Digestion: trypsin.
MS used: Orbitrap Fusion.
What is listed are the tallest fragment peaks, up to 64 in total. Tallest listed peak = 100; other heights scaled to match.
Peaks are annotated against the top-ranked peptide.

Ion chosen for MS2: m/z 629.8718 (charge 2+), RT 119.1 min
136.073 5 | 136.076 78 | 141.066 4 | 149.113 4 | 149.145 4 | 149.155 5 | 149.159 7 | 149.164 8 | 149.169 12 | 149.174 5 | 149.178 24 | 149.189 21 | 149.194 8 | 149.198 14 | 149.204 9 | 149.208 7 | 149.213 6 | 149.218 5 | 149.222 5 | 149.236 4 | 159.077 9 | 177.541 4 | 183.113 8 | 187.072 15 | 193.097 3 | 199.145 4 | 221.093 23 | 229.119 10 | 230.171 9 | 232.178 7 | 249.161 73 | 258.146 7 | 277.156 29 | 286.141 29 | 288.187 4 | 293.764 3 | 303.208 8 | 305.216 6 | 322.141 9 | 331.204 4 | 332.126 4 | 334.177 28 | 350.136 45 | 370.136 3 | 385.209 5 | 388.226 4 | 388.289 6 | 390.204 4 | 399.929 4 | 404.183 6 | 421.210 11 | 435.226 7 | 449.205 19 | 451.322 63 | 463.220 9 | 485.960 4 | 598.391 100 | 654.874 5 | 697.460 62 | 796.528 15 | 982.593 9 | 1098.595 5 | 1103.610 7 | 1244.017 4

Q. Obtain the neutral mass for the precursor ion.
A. 1257.729 Da, from (m/z − 1.00728) × 2.

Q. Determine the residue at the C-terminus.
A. K, lysine.

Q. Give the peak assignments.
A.
| m/z | ion |
|---|---|
| 451.322 | y1+ +K(+304.21) |
| 598.391 | y2+ +F |
| 697.460 | y3+ +V |
| 796.528 | y4+ +V |
| 982.593 | y6+ +GE |
| 277.156 | b2+ +IY |
| 334.177 | b3+ +G |
| 463.220 | b4+ +E |
| 249.161 | a2+ |
| 435.226 | a4+ |
| 159.077 | internal GE-CO |
| 187.072 | internal GE |
| 193.097 | internal YG-CO |
| 199.145 | internal VV |
| 221.093 | internal YG |
| 229.119 | internal EV |
| 286.141 | internal GEV |
| 332.126 | internal YGE-H2O |
| 350.136 | internal YGE |
| 385.209 | internal GEVV |
| 449.205 | internal YGEV |
| 136.076 | imm. Y |
| 305.216 | tag ion |

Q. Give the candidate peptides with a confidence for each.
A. IYGEVVFK(+304.21) [99%]

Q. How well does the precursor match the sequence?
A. With a calculated m/z of 629.8720, the error comes to -0.3 ppm.

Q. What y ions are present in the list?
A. y1, y2, y3, y4 and y6.

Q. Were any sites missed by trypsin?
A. No missed sites.

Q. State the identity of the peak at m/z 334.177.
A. The annotation at m/z 334.177 is b3+, which stands for the first 3 residues (IYG), charge 1+.